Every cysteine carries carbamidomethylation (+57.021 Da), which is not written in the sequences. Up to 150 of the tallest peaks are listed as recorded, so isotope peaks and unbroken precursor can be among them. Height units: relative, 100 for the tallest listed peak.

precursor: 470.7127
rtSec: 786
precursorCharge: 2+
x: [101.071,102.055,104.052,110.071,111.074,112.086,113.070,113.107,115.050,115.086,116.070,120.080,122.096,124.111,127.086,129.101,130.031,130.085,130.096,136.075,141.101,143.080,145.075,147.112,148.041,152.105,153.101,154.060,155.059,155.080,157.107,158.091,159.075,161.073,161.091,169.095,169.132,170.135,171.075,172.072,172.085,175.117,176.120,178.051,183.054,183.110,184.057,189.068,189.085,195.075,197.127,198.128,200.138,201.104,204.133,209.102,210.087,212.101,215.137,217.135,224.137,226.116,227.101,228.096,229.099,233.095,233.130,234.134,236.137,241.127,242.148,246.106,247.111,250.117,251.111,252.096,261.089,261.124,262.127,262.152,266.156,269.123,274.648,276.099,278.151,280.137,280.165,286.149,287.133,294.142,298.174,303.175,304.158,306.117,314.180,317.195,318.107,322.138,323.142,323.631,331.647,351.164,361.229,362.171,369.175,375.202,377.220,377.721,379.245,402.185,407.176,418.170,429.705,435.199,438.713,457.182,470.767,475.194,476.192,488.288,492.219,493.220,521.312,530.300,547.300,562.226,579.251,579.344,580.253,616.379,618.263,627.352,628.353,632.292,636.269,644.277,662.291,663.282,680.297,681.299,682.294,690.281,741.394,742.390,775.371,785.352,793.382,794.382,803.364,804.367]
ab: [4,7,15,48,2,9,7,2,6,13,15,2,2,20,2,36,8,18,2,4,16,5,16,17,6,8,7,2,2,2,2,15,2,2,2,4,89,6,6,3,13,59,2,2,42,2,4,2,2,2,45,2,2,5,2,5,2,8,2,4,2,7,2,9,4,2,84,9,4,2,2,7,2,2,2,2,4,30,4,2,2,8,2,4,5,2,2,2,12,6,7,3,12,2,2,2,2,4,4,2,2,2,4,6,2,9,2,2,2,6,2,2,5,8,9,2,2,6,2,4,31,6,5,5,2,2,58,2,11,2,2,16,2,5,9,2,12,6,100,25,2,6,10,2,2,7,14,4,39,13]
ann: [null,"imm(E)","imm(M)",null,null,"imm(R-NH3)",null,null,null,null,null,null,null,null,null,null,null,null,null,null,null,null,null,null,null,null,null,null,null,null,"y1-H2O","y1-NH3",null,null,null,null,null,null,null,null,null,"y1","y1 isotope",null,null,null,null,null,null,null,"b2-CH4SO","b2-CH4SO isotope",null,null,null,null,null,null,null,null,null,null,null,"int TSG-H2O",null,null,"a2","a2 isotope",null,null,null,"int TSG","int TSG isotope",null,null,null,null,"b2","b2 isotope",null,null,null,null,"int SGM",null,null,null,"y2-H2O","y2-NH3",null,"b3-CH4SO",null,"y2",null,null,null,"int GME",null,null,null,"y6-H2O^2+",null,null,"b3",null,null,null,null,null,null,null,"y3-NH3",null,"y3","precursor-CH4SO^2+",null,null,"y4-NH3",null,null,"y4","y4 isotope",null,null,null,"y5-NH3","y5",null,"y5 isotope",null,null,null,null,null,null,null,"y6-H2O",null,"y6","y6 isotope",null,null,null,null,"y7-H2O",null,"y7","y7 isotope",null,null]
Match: M[Oxidation]LTSGMER
Match confidence: almost certain
Also possible: none
PTMs: oxidation on M1; Chemical formula: C36H65N11O14S2; Monoisotopic mass: 939.4154 Da; Precursor mass error: -4.8 ppm; Explained intensity: 46%; Bonds covered: 7 of 7; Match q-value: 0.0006; Species: Streptomyces coelicolor; Neutral mass: 939.411 Da

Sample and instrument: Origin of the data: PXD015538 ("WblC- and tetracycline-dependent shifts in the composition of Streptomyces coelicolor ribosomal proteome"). The sample is from Streptomyces coelicolor A3(2). The sample: strain: A3(2); material: 70S ribosome fraction; genotype: wild type; treatment: untreated. The digest was prepared with trypsin. Run on Q Exactive, fragmented with HCD.